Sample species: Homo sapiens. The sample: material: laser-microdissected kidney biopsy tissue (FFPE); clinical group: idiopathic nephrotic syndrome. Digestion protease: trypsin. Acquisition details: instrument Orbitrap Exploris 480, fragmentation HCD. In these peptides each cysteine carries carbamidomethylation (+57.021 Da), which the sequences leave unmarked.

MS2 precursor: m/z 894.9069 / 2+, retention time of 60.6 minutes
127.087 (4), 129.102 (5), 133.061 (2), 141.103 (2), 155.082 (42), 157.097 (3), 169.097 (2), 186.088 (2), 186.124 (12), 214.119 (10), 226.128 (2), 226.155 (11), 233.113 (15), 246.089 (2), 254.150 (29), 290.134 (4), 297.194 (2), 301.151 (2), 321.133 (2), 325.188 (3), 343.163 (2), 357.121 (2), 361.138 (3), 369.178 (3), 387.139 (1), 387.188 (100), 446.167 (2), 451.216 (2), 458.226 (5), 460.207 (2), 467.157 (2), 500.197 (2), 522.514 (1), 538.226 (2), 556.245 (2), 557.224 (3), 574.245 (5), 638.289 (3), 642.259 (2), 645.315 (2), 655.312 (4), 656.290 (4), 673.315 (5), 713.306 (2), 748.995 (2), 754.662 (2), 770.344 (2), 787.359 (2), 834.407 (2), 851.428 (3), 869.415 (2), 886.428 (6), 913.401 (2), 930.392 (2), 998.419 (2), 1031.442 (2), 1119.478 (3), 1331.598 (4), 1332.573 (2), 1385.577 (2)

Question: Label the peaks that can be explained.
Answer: PG-CO internal at 127.087 | GV-CO internal at 129.102 | AP-CO internal at 141.103 | PG internal at 155.082 | GV internal at 157.097 | AP internal at 169.097 | NA internal at 186.088 | a2 at 186.124 | b2 at 214.119 | y2 at 233.113 | MN internal at 246.089 | PGV internal at 254.150 | y3 at 290.134 | b3 at 301.151 | APGV internal at 325.188 | NVE internal at 343.163 | STGD internal at 361.138 | y4-H2O at 369.178 | y4 at 387.188 | y5 at 458.226 | b6-NH3 at 557.224 | b6 at 574.245 | b7-H2O at 655.312 | b7-NH3 at 656.290 | b7 at 673.315 | b8 at 787.359 | b9 at 886.428 | b13 at 1331.598

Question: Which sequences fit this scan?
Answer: NVSTGDVNVEMNAAPGVD 99%

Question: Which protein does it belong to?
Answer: Keratin, type I cytoskeletal 10 (KRT10, P13645), residues 296 to 313.